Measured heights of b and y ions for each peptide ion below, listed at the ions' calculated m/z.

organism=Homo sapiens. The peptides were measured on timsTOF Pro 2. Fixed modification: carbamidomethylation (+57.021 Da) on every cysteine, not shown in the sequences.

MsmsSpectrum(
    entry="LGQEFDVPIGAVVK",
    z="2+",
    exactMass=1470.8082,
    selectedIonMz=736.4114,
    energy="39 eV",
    msms=[(299.1714,23,"b3"),(345.2496,56,"y3"),(416.2867,39,"y4"),(428.2140,32,"b4"),(473.3082,29,"y5"),(575.2824,24,"b5"),(586.3923,4,"y6"),(683.4451,100,"y7"),(690.3093,35,"b6"),(782.5134,30,"y8"),(789.3777,21,"b7"),(886.4305,30,"b8"),(897.5404,39,"y9"),(999.5146,8,"b9"),(1044.6088,28,"y10"),(1056.5360,24,"b10"),(1127.5731,19,"b11"),(1173.6514,22,"y11"),(1226.6416,22,"b12"),(1358.7314,15,"y13")]
)

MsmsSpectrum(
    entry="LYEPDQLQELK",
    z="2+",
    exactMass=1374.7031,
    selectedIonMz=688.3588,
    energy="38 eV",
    msms=[(277.1547,28,"b2"),(389.2395,18,"y3"),(406.1973,27,"b3"),(503.2500,27,"b4"),(517.2980,35,"y4"),(618.2770,18,"b5"),(630.3821,5,"y5"),(746.3356,39,"b6"),(758.4407,36,"y6"),(859.4196,17,"b7"),(873.4677,31,"y7"),(970.5204,100,"y8"),(987.4782,28,"b8"),(1099.5630,38,"y9"),(1116.5208,10,"b9"),(1262.6263,27,"y10")]
)

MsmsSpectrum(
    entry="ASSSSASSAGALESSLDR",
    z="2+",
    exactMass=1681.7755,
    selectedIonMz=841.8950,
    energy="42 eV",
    msms=[(333.1405,39,"b4"),(491.2096,100,"b6"),(577.2940,64,"y5"),(578.2416,58,"b7"),(665.2737,14,"b8"),(706.3366,73,"y6"),(736.3108,50,"b9"),(793.3323,35,"b10"),(864.3694,55,"b11"),(890.4578,20,"y8"),(947.4792,95,"y9"),(1018.5164,34,"y10"),(1105.5483,53,"y11"),(1106.4960,22,"b13"),(1192.5804,67,"y12"),(1193.5281,52,"b14"),(1263.6176,47,"y13"),(1350.6495,65,"y14")]
)

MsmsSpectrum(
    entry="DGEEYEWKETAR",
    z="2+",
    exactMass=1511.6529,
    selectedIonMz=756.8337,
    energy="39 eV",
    msms=[(302.0983,75,"b3"),(431.1409,51,"b4"),(476.2463,93,"y4"),(594.2042,87,"b5"),(604.3413,100,"y5"),(723.2468,59,"b6"),(919.4632,63,"y7"),(1082.5265,42,"y8"),(1211.5691,36,"y9")]
)

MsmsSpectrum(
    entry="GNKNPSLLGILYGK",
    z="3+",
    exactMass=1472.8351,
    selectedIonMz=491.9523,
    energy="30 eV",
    msms=[(300.1666,5,"b3"),(367.1976,25,"y3"),(414.2096,36,"b4"),(480.2816,80,"y4"),(593.3657,50,"y5"),(598.2944,28,"b6"),(650.3872,100,"y6"),(711.3784,57,"b7"),(763.4713,29,"y7"),(824.4625,30,"b8"),(876.5553,36,"y8"),(881.4839,19,"b9"),(963.5873,21,"y9")]
)

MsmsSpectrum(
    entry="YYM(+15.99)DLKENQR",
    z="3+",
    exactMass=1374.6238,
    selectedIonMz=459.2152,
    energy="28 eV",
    msms=[(327.1339,37,"b2"),(337.6826,60,"y5(2+)"),(394.2247,53,"y6(2+)"),(417.2205,84,"y3"),(451.7382,56,"y7(2+)"),(525.2559,54,"y8(2+)"),(546.2631,44,"y4"),(589.1963,26,"b4"),(606.7875,37,"y9(2+)"),(674.3580,100,"y5"),(787.4421,40,"y6"),(902.4690,14,"y7")]
)

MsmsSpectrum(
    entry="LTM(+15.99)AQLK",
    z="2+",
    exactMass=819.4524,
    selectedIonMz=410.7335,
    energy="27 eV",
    msms=[(260.1969,68,"y2"),(362.1744,97,"b3"),(388.2554,86,"y3"),(459.2926,100,"y4"),(606.3279,100,"y5"),(674.3542,72,"b6"),(707.3756,81,"y6")]
)

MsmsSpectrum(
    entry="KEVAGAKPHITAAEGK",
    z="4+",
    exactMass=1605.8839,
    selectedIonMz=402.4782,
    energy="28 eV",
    msms=[(333.1768,100,"y3"),(357.2133,28,"b3"),(459.7614,63,"b9(2+)"),(475.2511,15,"y5"),(485.2718,55,"b5"),(576.2988,55,"y6"),(637.8644,69,"b13(2+)"),(675.3804,71,"y14(2+)"),(689.3828,41,"y7"),(826.4418,30,"y8"),(918.5156,40,"b9"),(923.4945,25,"y9")]
)

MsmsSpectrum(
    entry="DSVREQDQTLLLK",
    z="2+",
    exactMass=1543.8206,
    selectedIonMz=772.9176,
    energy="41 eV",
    msms=[(260.1969,25,"y2"),(373.2809,68,"y3"),(486.3650,22,"y4"),(587.2784,45,"b5"),(587.4127,52,"y5"),(715.4713,100,"y6"),(830.3639,54,"b7"),(958.5568,23,"y8"),(1059.4701,35,"b9"),(1172.5542,9,"b10"),(1285.6383,46,"b11"),(1398.7223,48,"b12")]
)